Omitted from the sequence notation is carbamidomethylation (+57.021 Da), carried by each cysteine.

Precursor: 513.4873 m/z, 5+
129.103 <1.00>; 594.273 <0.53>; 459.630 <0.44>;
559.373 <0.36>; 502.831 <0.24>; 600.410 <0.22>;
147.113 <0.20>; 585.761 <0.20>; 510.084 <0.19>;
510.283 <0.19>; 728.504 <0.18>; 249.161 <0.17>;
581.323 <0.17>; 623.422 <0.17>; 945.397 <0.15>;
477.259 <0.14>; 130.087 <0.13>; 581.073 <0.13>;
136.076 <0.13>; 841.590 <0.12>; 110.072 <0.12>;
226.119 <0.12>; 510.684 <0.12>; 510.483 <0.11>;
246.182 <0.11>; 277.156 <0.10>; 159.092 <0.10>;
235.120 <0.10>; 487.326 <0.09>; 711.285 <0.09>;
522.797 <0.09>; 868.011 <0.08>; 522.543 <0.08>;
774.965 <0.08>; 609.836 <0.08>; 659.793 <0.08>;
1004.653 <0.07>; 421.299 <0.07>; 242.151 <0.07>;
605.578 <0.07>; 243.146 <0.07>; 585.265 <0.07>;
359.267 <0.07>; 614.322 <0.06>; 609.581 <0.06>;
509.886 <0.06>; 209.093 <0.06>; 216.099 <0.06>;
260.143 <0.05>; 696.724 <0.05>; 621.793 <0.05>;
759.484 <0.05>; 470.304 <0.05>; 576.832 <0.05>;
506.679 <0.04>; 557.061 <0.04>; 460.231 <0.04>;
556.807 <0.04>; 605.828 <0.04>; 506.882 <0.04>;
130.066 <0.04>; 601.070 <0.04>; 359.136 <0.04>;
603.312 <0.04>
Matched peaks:
147.113: y1+
246.182: y2+
359.267: y3+
487.326: y4+
600.410: y5+
728.504: y6+
841.590: y7+
421.299: y7++
1004.653: y8+
502.831: y8++
559.373: y9++
623.422: y10++
459.630: y11+++
774.965: y13++
868.011: y14++
243.146: b2+
477.259: b4+
614.322: b5+
594.273: b10++
659.793: b11++
129.103: y1-H2O+
130.087: y1-NH3+
470.304: y4-NH3+
226.119: b2-NH3+
460.231: b4-NH3+
585.265: b10-H2O++
585.761: b10-NH3++
509.886: precursor-H2O^5
510.084: precursor-NH3^5
216.099: internal-SQ
235.120: internal-PH
242.151: internal-LQ
249.161: internal-LY-CO
260.143: internal-MK
277.156: internal-LY
359.136: internal-WGD
110.072: imm H
136.076: imm Y
159.092: imm W
510.283: precursor-NH3^5 M+1
510.483: precursor-NH3^5 M+2
510.684: precursor-NH3^5 M+3
Best match: KNPHHSQWGDMKLYLKLQIVK
Confidence in the match: 0.99
Could also be: -
Mods: none
Calculated monoisotopic mass: 2562.3893 Da
Precursor mass error: +4.2 ppm
Bonds covered: 16 of 20
Observed mass: 2562.400 Da
Order not shown by the fragments: K1-N2, P3-H4, S6-Q7, G9-D10

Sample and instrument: Organism: Homo sapiens. Proteolysis: trypsin. The data were collected using HCD fragmentation.